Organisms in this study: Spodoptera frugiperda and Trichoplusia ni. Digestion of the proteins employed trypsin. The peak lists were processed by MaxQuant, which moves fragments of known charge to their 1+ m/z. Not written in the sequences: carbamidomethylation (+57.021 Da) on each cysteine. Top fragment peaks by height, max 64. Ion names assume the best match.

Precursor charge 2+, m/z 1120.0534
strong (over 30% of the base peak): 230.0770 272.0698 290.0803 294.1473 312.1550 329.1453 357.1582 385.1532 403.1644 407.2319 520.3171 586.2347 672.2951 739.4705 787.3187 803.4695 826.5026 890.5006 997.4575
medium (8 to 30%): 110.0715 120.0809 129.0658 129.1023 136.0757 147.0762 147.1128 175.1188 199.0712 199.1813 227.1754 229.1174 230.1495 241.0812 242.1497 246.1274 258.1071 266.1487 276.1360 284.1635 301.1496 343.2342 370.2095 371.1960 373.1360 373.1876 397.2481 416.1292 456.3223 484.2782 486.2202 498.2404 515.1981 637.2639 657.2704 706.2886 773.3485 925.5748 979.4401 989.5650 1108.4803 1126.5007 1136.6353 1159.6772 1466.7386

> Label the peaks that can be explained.
y1 +K: 147.1128
y2 +M(+15.99): 294.1473
y3 +I: 407.2319
y4 +L: 520.3171
y7 +PSV: 803.4695
y8 +S: 890.5006
y9 +V: 989.5650
y10 +F: 1136.6353
b2 +EC: 290.0803
b3 +I: 403.1644
b6 +LQE: 773.3485
y1-H2O: 129.1023
y2-CH4SO: 230.1495
y2-H2O: 276.1360
y3-CH4SO: 343.2342
y7-CH4SO: 739.4705
y8-CH4SO: 826.5026
y9-CH4SO: 925.5748
y11-CH4SO: 1159.6772
b2-H2O: 272.0698
b3-H2O: 385.1532
b4-H2O: 498.2404
QED internal: 373.1360
ILQE internal: 484.2782
LQED internal: 486.2202
imm. F: 120.0809

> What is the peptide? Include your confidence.
ECILQEDQSFVSPSVLIM(+15.99)K, confident, 99%